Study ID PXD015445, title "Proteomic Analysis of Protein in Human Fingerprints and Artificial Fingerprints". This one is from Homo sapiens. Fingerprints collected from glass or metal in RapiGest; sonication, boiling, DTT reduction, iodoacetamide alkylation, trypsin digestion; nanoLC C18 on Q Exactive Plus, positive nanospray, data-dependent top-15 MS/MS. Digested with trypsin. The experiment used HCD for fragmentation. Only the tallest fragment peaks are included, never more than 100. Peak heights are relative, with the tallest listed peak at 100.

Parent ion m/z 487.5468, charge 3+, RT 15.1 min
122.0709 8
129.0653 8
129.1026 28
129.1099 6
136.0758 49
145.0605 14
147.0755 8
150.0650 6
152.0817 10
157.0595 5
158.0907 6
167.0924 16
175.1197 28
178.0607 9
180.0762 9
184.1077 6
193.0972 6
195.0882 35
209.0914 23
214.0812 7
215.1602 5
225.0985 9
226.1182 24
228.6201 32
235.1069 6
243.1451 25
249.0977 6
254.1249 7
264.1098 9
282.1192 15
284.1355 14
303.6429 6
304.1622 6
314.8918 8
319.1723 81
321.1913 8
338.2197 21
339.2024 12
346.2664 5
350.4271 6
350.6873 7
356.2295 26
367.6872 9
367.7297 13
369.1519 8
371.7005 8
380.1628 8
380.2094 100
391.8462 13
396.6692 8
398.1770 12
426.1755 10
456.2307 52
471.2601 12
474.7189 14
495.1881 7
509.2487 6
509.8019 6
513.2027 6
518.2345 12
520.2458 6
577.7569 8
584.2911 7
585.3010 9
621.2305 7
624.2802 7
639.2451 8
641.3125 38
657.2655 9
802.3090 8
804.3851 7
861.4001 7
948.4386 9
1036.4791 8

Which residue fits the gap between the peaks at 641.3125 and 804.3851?
Gap: 163.0726 | Match: tyrosine (Y) | Residue mass: 163.0633

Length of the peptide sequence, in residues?
15 residues.

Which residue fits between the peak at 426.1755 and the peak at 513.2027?
The gap comes to 87.0272. The residue that fits is serine (S), residue mass 87.0320.

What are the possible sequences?
SGSGHSSGYGQHGSR (very strong, 99%)

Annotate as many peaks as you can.
136.08 immonium Y, 145.06 b2, 158.09 y1-NH3, 167.09 int. GH-CO, 175.12 y1, 195.09 int. GH, 214.08 b3-H2O, 225.10 int. HS, 228.62 y4++, 264.11 int. SGH-H2O, 282.12 int. SGH, 284.14 y5-NH3++, 319.17 y3, 369.15 int. SGHS, 398.18 a5, 426.18 b5, 456.23 y4, 474.72 y9++, 495.19 b6-H2O, 513.20 b6, 518.23 y10++, 577.76 y11-H2O++, 584.29 y5, 624.28 y6-NH3, 639.25 b8-H2O, 641.31 y6, 657.27 b8, 802.31 b9-H2O, 804.39 y7, 861.40 y8, 948.44 y9

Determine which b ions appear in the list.
b2, b5, b6 and b8.

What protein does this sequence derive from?
Hornerin (HRNR, Q86YZ3), residues 249 to 263.